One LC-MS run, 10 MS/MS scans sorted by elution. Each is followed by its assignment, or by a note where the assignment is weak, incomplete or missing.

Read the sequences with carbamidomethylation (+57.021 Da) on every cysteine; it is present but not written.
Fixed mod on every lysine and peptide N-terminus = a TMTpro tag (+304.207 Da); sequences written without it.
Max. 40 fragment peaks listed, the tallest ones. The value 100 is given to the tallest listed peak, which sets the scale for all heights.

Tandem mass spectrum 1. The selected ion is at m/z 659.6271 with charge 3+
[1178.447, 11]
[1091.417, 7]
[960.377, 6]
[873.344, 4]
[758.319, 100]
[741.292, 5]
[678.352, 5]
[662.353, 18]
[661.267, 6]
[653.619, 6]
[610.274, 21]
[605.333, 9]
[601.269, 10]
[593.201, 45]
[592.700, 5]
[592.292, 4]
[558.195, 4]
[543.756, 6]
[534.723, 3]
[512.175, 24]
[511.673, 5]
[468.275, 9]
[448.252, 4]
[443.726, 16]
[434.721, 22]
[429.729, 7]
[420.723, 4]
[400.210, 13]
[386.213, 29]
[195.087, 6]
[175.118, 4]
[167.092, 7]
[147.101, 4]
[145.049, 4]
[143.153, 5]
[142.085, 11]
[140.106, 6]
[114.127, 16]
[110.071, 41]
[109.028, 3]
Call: YHGHSMSDPGVSY[Phospho]R (confidence 0.99)
Modified residues: phosphorylation on Y13
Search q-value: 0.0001
Annotation: y1 at 175.118 | y5 at 661.267 | y6 at 758.319 | y7 at 873.344 | y8 at 960.377 | y9 at 1091.417 | y10 at 1178.447 | b1 at 468.275 | b2 at 605.333 | b3 at 662.353 | b4++ at 400.210 | b5++ at 443.726 | b8++ at 610.274 | y6-NH3 at 741.292 | b5-H2O++ at 434.721 | b7-H2O++ at 543.756 | b8-H2O++ at 601.269 | precursor-H2O+++ at 653.619 | internal HG-CO at 167.092 | internal HG at 195.087 | imm. H at 110.071

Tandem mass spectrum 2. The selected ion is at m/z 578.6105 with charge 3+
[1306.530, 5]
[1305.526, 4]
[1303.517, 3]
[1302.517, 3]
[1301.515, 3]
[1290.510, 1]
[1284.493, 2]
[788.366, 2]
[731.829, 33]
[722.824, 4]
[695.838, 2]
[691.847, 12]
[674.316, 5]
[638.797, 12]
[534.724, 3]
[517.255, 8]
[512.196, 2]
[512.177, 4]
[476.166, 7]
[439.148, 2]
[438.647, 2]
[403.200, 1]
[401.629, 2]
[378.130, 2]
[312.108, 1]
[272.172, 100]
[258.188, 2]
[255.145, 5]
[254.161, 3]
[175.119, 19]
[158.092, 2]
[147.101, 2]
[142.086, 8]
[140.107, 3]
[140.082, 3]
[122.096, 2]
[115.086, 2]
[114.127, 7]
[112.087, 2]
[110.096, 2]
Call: TY[Phospho]RLDAGDADPR (confidence 0.99)
Modified residues: phosphorylation on Y2
Species: Homo sapiens
Annotation: y1 at 175.119 | y2 at 272.172 | b3++ at 403.200 | b5++ at 517.255 | b8++ at 638.797 | b9++ at 674.316 | b10++ at 731.829 | y1-NH3 at 158.092 | y2-H2O at 254.161 | y2-NH3 at 255.145 | b3-NH3 at 788.366 | b10-H2O++ at 722.824 | imm. R-NH3 at 112.087

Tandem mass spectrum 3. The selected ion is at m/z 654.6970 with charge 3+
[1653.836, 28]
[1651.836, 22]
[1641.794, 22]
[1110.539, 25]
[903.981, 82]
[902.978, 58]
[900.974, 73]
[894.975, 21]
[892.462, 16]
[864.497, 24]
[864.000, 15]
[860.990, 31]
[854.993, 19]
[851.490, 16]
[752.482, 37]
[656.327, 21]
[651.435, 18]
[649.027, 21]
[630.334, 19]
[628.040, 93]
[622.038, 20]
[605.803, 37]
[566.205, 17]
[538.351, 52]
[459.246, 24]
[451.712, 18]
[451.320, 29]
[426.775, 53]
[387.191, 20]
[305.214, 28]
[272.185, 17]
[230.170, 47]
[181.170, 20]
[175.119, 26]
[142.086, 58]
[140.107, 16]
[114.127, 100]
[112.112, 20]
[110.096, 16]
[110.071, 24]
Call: KDY[Phospho]DTLSK (confidence 0.99)
Modified residues: phosphorylation on Y3
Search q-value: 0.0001
Species: Homo sapiens
Annotation: y1 at 451.320 | y2 at 538.351 | y3 at 651.435 | y4 at 752.482 | y6 at 1110.539 | b2++ at 426.775 | b4++ at 605.803 | b5++ at 656.327 | precursor-H3PO4+++ at 622.038 | precursor-NH3+++ at 649.027 | whole tag at 305.214

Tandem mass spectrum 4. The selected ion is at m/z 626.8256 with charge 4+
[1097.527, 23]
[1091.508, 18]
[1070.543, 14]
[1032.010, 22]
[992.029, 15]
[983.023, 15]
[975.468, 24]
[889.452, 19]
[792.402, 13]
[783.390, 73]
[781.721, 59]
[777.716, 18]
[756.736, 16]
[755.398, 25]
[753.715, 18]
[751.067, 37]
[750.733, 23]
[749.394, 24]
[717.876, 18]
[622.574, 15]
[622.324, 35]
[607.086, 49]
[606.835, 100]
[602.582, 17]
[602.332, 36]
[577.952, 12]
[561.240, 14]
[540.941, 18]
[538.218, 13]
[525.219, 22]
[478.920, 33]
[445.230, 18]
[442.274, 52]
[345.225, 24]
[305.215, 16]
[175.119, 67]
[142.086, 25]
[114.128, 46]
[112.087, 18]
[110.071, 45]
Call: HIAEEADRKY[Phospho]EEVAR (confidence 0.99)
Modified residues: phosphorylation on Y10
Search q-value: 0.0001
Annotation: y1 at 175.119 | y3 at 345.225 | y8++ at 717.876 | y8+++ at 478.920 | y10+++ at 540.941 | y13++ at 975.468 | y14++ at 1032.010 | b1 at 442.274 | b7 at 1070.543 | b13+++ at 753.715 | precursor-H3PO4++++ at 602.332 | precursor-H2O++++ at 622.324 | precursor-NH3++++ at 622.574 | imm. H at 110.071 | imm. R-NH3 at 112.087 | whole tag at 305.215 | precursor-H3PO4++++ isotope at 602.582

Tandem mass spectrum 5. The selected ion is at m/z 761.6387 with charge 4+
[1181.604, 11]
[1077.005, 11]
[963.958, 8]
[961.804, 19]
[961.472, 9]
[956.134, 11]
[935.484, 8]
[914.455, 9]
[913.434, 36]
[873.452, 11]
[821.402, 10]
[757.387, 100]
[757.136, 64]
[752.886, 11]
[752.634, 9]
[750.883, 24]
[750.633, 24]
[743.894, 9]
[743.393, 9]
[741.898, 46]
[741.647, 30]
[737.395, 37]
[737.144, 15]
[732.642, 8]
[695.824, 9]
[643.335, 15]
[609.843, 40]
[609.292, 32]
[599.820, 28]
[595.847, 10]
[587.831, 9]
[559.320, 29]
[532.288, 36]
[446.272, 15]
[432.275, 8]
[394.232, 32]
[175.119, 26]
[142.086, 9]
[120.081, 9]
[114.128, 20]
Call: RPVSFPETPY[Phospho]TVSPAGADRVPPYR (confidence 0.90)
Modified residues: phosphorylation on Y10
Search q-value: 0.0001
Species: Homo sapiens
Annotation: y1 at 175.119 | y4 at 532.288 | y6++ at 394.232 | y11++ at 599.820 | y12++ at 643.335 | y14++ at 743.393 | y16++ at 913.434 | y16+++ at 609.292 | y17++ at 963.958 | y19++ at 1077.005 | b5++ at 446.272 | b7++ at 559.320 | b8++ at 609.843 | y11-NH3 at 1181.604 | b11-H2O++ at 821.402 | b13-H2O++ at 914.455 | precursor-H3PO4++++ at 737.144 | precursor-H2O++++ at 757.136 | precursor-NH3++++ at 757.387 | imm. F at 120.081 | precursor-H3PO4++++ isotope at 737.395 | y14++ isotope at 743.894

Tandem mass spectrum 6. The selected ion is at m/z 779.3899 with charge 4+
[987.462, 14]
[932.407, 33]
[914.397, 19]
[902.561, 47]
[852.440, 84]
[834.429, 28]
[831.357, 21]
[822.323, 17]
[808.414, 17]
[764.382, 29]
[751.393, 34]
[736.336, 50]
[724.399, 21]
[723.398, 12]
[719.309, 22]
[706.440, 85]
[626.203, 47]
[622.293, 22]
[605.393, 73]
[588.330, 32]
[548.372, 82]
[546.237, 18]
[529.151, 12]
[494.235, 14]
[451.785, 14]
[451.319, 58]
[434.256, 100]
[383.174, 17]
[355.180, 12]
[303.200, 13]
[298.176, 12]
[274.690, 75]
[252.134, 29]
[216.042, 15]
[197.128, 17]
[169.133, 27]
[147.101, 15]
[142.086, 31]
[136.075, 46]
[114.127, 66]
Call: EPGYTPPGAGNQNPPGMY[Phospho]PVTGPK (confidence 0.65); or EPGYT[Phospho]PPGAGNQNPPGMYPVTGPK (confidence 0.15); or EPGY[Phospho]TPPGAGNQNPPGMYPVTGPK (confidence 0.10)
The site of the modification is ambiguous.
Species: Homo sapiens
Annotation, assuming the first: y1 at 451.319 | y2 at 548.372 | y2++ at 274.690 | y3 at 605.393 | y3++ at 303.200 | y4 at 706.440 | y6 at 902.561 | y6++ at 451.785 | y11++ at 764.382 | b1 at 434.256 | b3 at 588.330 | b4 at 751.393 | b5 at 852.440 | b5-H2O at 834.429 | a4 at 723.398 | internal PV-CO at 169.133 | internal PV at 197.128 | internal PPG at 252.134 | internal PVT at 298.176 | internal PPGM at 383.174 | internal PPGAGN at 494.235 | internal PGMY[Phospho] at 529.151 | internal PPGMY[Phospho] at 626.203 | imm. Y at 136.075 | imm. Y(ph) at 216.042

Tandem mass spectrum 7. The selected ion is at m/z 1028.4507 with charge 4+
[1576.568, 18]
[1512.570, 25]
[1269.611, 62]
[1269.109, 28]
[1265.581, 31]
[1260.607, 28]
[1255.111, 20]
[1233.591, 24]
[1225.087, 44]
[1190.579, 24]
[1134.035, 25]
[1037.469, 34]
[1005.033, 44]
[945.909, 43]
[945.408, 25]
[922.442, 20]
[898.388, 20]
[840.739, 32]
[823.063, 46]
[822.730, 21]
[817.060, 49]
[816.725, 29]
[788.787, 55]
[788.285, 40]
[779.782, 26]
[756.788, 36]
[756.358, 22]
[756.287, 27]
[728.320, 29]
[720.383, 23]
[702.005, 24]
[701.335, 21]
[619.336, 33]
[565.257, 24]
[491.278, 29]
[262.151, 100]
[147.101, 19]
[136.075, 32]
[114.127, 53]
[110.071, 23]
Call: ADGATSDDLDLHDDRLSYLSAPGSEY[Phospho]SM[Oxidation]YSTDSR (confidence 0.80); or ADGATSDDLDLHDDRLSY[Phospho]LSAPGSEYSM[Oxidation]YSTDSR (confidence 0.05)
The site of the modification is ambiguous.
Species: Homo sapiens
Annotation, assuming the first: y2 at 262.151 | y5 at 565.257 | y6 at 728.320 | y13++ at 788.285 | b2 at 491.278 | b4 at 619.336 | b5 at 720.383 | b7 at 922.442 | b8 at 1037.469 | b10 at 1265.581 | b17+++ at 701.335 | y8-CH4SO at 898.388 | y13-CH4SO++ at 756.287 | imm. H at 110.071 | imm. Y at 136.075 | y13-CH4SO++ isotope at 756.788 | y13++ isotope at 788.787

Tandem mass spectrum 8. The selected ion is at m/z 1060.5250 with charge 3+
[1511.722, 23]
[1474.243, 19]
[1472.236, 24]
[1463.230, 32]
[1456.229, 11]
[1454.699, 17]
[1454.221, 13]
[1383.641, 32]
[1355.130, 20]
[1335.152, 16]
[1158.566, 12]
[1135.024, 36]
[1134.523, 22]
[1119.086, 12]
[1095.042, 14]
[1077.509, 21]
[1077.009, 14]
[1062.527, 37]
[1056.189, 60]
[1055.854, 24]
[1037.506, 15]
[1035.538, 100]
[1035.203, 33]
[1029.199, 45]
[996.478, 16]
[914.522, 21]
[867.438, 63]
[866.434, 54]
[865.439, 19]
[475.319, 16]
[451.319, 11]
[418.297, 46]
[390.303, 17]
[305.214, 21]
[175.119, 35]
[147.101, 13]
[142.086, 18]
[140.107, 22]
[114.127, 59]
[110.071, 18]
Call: LGPGGLDDRY[Phospho]SLVSEQLEPAATSTYR (confidence 0.55)
Annotation: y1 at 175.119 | y8 at 866.434 | b1 at 418.297 | b2 at 475.319 | b7 at 914.522 | y16-H2O++ at 867.438 | a1 at 390.303 | whole tag at 305.214

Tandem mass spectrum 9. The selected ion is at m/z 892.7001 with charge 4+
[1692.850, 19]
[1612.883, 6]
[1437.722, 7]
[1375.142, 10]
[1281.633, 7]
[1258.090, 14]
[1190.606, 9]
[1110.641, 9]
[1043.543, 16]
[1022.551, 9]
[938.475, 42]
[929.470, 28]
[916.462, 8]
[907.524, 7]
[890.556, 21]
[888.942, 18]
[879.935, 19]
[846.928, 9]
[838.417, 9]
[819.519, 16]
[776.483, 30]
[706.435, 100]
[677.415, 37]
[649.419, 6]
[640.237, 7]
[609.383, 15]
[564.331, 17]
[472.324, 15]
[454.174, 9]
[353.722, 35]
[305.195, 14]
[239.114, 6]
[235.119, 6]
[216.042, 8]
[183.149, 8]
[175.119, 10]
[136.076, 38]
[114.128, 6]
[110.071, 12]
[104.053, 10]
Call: TTGIVMDSGDGVTHTVPIY[Phospho]EGYALPHAILR (confidence 0.90); or TTGIVMDSGDGVTHTVPIYEGY[Phospho]ALPHAILR (confidence 0.05)
The site of the modification is ambiguous.
Modified residues: phosphorylation on Y19
Annotation, assuming the first: y1 at 175.119 | y4 at 472.324 | y5 at 609.383 | y5++ at 305.195 | y6 at 706.435 | y6++ at 353.722 | y7 at 819.519 | y8 at 890.556 | y10 at 1110.641 | y14 at 1692.850 | y14++ at 846.928 | b3 at 564.331 | b4 at 677.415 | b5 at 776.483 | b6 at 907.524 | b7 at 1022.551 | b10 at 1281.633 | b12 at 1437.722 | b14++ at 838.417 | b15++ at 888.942 | b16++ at 938.475 | b18++ at 1043.543 | b21++ at 1258.090 | b23++ at 1375.142 | b15-H2O++ at 879.935 | b16-H2O++ at 929.470 | a4 at 649.419 | internal PH at 235.119 | internal TH at 239.114 | internal PIY[Phospho] at 454.174 | internal PIY[Phospho]EG at 640.237 | imm. M at 104.053 | imm. H at 110.071 | imm. Y at 136.076 | imm. Y(ph) at 216.042

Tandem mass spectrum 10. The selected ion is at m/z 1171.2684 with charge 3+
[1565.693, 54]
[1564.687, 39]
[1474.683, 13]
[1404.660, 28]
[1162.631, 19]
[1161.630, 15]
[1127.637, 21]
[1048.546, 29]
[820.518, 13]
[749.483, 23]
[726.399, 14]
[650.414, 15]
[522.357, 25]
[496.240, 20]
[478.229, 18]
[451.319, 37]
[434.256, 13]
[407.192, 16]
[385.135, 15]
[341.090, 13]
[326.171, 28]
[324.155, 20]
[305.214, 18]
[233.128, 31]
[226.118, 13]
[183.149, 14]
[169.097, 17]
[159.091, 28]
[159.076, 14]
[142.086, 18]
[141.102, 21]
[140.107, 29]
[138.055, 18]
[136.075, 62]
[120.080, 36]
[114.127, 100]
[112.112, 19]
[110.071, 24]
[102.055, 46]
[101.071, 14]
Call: EGILSDEIY[Phospho]CPPETAVLLGSYAVQAK (confidence 0.90)
Modified residues: phosphorylation on Y9
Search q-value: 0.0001
Species: Homo sapiens
Annotation: y1 at 451.319 | y2 at 522.357 | y3 at 650.414 | y4 at 749.483 | y5 at 820.518 | y8 at 1127.637 | b1 at 434.256 | b7 at 1048.546 | b8 at 1161.630 | b9 at 1404.660 | b10 at 1564.687 | internal PPE at 324.155 | internal PPETA at 496.240 | imm. Q at 101.071 | imm. E at 102.055 | imm. Y at 136.075 | whole tag at 305.214 | b8 isotope at 1162.631 | b10 isotope at 1565.693

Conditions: Sample organism: Homo sapiens. Experimental condition: strain: Panc 04.03; material: pancreatic cancer cells. Protease for the digest: trypsin. How were the spectra acquired? On Orbitrap Exploris 480, using HCD.